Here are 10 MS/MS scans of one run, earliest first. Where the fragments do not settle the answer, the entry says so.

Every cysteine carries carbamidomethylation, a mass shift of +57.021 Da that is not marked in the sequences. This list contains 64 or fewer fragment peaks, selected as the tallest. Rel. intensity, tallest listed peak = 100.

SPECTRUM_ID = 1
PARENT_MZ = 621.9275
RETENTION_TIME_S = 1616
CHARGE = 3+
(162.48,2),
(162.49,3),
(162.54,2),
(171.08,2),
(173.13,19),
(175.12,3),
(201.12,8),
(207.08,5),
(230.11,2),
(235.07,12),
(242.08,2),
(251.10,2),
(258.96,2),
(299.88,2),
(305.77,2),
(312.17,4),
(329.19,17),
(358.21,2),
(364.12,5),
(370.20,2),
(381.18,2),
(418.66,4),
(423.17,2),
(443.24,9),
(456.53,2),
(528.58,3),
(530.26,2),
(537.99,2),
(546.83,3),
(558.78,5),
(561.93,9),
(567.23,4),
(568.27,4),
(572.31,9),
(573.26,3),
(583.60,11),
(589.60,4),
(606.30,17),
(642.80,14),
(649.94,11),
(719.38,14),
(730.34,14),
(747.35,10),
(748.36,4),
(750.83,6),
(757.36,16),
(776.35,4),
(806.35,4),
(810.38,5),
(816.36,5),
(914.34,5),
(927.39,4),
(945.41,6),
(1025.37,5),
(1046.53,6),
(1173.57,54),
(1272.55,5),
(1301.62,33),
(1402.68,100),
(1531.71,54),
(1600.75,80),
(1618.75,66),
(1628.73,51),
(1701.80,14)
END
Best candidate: M(+15.99)SETQGS(+79.97)RGDIYNPGR, secure
Chemical formula: C71H115N24O31PS; Bond coverage: 7 of 15; Order not shown by the fragments: M1-S2, T4-D10, P14-G15
Peak annotations: 175.12 [y1]; 329.19 [y3]; 443.24 [y4]; 606.30 [y5]; 719.38 [y6]; 750.83 [y13^2]; 235.07 [b2]; 364.12 [b3]; 312.17 [y3-17]; 558.78 [y10-98^2]; 1173.57 [y11-98]; 1301.62 [y12-98]; 1402.68 [y13-98]; 1531.71 [y14-98]; 806.35 [y14-18^2]; 1618.75 [y15-98]; 171.08 [b2-64]; 207.08 [a2]; 230.11 [internal-TQ]

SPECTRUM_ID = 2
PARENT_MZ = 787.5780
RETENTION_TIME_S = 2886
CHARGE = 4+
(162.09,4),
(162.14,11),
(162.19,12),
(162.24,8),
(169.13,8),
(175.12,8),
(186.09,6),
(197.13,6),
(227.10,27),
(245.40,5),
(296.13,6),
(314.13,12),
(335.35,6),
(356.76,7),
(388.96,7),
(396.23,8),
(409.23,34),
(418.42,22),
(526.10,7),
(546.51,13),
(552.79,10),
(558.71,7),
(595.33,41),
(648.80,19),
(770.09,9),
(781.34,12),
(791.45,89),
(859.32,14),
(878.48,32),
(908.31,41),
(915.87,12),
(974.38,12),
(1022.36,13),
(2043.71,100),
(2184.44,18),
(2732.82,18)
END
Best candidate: ANNPDHSTHS(+79.97)DAEEDDIDPESPVSVPHR, outside chance; else ANNPDHS(+79.97)THSDAEEDDIDPESPVSVPHR, outside chance; else ANNPDHST(+79.97)HSDAEEDDIDPESPVSVPHR, outside chance
Peak annotations, assuming the first: 175.12 [y1]; 409.23 [y3]; 595.33 [y5]; 791.45 [y7]; 396.23 [y7^2]; 878.48 [y8]; 552.79 [y10^2]; 186.09 [b2]; 908.31 [b16^2]; 2043.71 [b18]; 1022.36 [b18^2]; 859.32 [b16-98^2]; 915.87 [b17-98^2]; 169.13 [internal-PV-28]; 197.13 [internal-PV]; 227.10 [internal-PE]; 296.13 [internal-PES-18]; 314.13 [internal-PES]

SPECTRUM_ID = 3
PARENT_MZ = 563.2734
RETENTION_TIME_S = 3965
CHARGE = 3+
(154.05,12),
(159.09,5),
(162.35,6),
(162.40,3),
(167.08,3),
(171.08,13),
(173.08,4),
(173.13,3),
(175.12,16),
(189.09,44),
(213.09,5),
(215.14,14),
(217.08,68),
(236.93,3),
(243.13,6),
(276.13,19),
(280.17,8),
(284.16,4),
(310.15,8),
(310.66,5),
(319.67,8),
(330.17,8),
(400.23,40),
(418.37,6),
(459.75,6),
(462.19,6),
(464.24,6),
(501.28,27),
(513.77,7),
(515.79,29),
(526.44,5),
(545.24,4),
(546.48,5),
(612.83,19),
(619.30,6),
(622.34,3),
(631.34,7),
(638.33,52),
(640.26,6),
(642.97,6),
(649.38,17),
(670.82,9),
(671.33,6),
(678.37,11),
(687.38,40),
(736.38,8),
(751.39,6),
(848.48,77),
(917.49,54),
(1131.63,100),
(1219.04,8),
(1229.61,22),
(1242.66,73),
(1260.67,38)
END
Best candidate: SELETLS(+79.97)PIHTPQR, secure
Chemical formula: C69H115N20O27P; Bond coverage: 8 of 13; Order not shown by the fragments: S1-E2, T5-S7, P8-I9, P12-Q13
Peak annotations: 175.12 [y1]; 400.23 [y3]; 501.28 [y4]; 638.33 [y5]; 319.67 [y5^2]; 848.48 [y7]; 1229.61 [y10]; 736.38 [y12^2]; 217.08 [b2]; 330.17 [b3]; 310.66 [y5-18^2]; 917.49 [y8-98]; 515.79 [y9-98^2]; 1131.63 [y10-98]; 1260.67 [y11-98]; 670.82 [y11-18^2]; 687.38 [y12-98^2]; 189.09 [a2]; 215.14 [internal-TL]; 243.13 [internal-EL]

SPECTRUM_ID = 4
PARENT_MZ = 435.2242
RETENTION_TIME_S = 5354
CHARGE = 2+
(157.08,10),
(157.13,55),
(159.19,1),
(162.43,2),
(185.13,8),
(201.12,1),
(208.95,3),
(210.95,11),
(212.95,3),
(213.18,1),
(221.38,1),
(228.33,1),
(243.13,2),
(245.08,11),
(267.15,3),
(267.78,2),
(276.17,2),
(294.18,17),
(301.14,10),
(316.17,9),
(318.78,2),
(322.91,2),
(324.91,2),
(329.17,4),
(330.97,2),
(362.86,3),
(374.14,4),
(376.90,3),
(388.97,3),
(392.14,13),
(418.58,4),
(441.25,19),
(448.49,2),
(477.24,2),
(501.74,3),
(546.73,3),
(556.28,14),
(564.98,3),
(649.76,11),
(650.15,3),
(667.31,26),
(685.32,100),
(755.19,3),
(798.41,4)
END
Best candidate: AIEDFFK, secure
Chemical formula: C42H60N8O12; Bond coverage: 5 of 6; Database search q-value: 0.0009; Order not shown by the fragments: F6-K7
Peak annotations: 294.18 [y2]; 441.25 [y3]; 556.28 [y4]; 685.32 [y5]; 798.41 [y6]; 185.13 [b2]; 276.17 [y2-18]; 667.31 [y5-18]; 157.13 [a2]; 243.13 [internal-IE]; 245.08 [internal-ED]; 374.14 [internal-EDF-18]; 392.14 [internal-EDF]

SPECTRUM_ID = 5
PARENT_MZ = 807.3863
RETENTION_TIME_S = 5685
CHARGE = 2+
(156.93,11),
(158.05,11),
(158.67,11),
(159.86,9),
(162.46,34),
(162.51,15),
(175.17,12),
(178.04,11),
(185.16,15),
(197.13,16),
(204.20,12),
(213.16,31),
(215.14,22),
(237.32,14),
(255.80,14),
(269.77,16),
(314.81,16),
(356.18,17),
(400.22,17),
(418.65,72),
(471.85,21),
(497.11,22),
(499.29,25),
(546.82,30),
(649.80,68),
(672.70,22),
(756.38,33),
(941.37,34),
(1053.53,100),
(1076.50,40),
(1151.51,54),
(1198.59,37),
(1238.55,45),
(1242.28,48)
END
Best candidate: VLYSPISPCVSPS(+79.97)K, uncertain; else VLYSPISPCVS(+79.97)PSK, outside chance
Peak annotations, assuming the first: 941.37 [y8]; 1151.51 [y10]; 1238.55 [y11]; 213.16 [b2]; 400.22 [y4-98]; 499.29 [y5-98]; 756.38 [y7-98]; 1053.53 [y10-98]; 185.16 [a2]

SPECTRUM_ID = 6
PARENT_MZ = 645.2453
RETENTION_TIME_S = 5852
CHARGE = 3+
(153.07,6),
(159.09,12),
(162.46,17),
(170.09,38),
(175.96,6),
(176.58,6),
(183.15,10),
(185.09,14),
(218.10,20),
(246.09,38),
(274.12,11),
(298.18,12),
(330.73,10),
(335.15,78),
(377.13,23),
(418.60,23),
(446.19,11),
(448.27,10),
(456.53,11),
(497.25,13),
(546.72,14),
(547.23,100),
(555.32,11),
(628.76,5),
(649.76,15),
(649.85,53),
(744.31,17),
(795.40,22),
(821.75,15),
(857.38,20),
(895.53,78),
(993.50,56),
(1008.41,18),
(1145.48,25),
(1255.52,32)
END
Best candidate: NMMWQCQLS(+79.97)QPDCR, secure
Chemical formula: C74H117N24O27PS4; Bond coverage: 4 of 13; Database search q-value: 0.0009; Order not shown by the fragments: N1-M2, W4-Q10, P11-D12, C13-R14
Peak annotations: 335.15 [y2]; 547.23 [y4]; 274.12 [y4^2]; 246.09 [b2]; 377.13 [b3]; 744.31 [y6-98]; 857.38 [y7-98]; 1145.48 [y9-98]; 218.10 [a2]; 446.19 [internal-MWQ]; 159.09 [W immonium]

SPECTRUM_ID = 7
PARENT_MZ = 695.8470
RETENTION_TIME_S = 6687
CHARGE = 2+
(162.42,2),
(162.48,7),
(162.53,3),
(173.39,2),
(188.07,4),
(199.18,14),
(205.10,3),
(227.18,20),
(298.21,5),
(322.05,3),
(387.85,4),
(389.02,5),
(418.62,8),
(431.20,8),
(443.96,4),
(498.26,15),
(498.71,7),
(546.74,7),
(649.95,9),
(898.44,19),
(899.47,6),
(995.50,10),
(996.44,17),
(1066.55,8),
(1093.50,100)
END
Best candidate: ILAPPGGRSS(+79.97)GIW, uncertain; else ILAPPGGRS(+79.97)SGIW, uncertain
Peak annotations, assuming the first: 205.10 [y1]; 996.44 [y9]; 498.71 [y9^2]; 1093.50 [y10]; 227.18 [b2]; 298.21 [b3]; 898.44 [y9-98]; 995.50 [y10-98]; 498.26 [y10-98^2]; 1066.55 [y11-98]; 199.18 [a2]

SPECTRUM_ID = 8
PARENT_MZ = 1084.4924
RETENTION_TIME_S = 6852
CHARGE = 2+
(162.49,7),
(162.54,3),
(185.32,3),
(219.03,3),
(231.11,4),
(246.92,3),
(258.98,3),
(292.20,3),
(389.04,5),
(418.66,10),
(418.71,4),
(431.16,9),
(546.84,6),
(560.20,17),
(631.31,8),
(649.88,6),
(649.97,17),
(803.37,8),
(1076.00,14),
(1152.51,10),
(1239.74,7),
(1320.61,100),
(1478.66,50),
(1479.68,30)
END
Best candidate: QFGDEIGTPASTGFEYSSFK, uncertain
Peak annotations: 631.31 [y5]; 1152.51 [y10]; 1320.61 [y12]; 1478.66 [y14]; 431.16 [b4-17]; 560.20 [b5-17]

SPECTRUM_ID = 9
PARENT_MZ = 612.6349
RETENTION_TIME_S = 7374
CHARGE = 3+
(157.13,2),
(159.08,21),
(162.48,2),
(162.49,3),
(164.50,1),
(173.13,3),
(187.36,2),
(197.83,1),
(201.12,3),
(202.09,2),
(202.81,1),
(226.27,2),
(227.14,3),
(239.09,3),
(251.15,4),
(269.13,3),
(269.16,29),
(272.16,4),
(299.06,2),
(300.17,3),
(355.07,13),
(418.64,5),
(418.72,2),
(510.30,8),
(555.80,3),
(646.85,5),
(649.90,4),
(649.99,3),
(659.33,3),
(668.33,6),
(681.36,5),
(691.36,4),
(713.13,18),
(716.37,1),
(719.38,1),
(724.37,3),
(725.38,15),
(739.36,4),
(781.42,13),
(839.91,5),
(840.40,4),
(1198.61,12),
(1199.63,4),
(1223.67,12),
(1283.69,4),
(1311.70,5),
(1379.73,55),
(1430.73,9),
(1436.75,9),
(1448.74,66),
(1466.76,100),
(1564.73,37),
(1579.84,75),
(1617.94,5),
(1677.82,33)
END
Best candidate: SALSSS(+79.97)LRDLSEAGLHL, favoured; else SALSSSLRDLS(+79.97)EAGLHL, outside chance; else SALSS(+79.97)SLRDLSEAGLHL, outside chance
Peak annotations, assuming the first: 269.16 [y2]; 510.30 [y5]; 555.80 [y10^2]; 1223.67 [y11]; 1564.73 [y14]; 1677.82 [y15]; 159.08 [b2]; 272.16 [b3]; 251.15 [y2-18]; 646.85 [y12-98^2]; 1379.73 [y13-98]; 1466.76 [y14-98]; 1579.84 [y15-98]; 173.13 [internal-LS-28]; 201.12 [internal-LS]

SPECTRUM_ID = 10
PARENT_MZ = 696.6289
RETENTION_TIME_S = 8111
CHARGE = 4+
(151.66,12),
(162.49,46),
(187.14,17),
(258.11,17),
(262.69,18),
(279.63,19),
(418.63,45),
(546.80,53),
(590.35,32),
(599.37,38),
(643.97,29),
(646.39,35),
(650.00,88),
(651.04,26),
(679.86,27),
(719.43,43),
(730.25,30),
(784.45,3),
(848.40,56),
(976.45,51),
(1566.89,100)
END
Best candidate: KKQFHVLLTTIQELQQTLENDEK, uncertain
Peak annotations: 848.40 [y7]; 976.45 [y8]; 719.43 [b12^2]; 1566.89 [b13]; 590.35 [b10-17^2]; 646.39 [b11-18^2]

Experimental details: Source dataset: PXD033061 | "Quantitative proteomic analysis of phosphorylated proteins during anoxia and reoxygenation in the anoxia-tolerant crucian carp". The origin of the sample is Carassius carassius. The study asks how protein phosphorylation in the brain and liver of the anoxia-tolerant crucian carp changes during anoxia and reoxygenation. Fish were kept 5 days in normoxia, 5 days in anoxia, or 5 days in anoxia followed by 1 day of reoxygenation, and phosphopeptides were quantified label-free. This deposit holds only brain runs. The sample: material: brain; extract: phosphopeptides (TiO2 enrichment). The proteins underwent trypsin digestion. Which instrument? Q Exactive.